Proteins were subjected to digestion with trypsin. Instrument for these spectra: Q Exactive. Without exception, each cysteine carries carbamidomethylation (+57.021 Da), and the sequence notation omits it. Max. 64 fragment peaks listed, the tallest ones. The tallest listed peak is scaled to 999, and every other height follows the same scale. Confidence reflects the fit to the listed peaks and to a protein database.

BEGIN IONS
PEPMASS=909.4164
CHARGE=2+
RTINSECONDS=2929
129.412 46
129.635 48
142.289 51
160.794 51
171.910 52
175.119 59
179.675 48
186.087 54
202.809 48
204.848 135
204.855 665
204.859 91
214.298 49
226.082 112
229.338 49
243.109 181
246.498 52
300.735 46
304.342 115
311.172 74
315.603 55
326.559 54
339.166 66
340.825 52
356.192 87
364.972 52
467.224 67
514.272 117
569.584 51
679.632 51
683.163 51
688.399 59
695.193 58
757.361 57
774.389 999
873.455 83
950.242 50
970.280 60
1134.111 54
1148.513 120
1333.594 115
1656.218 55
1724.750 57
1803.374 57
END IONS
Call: QNLEGQCDVPYGPANR
Confidence in the match: 99%
Mods: only the fixed ones; Theoretical neutral mass: 1816.8162 Da; Mass error: +1.1 ppm; Backbone bonds with an ion: 8 of 15; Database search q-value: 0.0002; Precursor neutral mass: 1816.818 Da
Explained peaks: 175.119 [y1], 186.087 [internal-GQ], 226.082 [b2-17], 243.109 [b2], 339.166 [b3-17], 356.192 [b3], 467.224 [b4-18], 514.272 [y5], 757.361 [y7-17], 774.389 [y7], 873.455 [y8], 1148.513 [y10], 1333.594 [y12]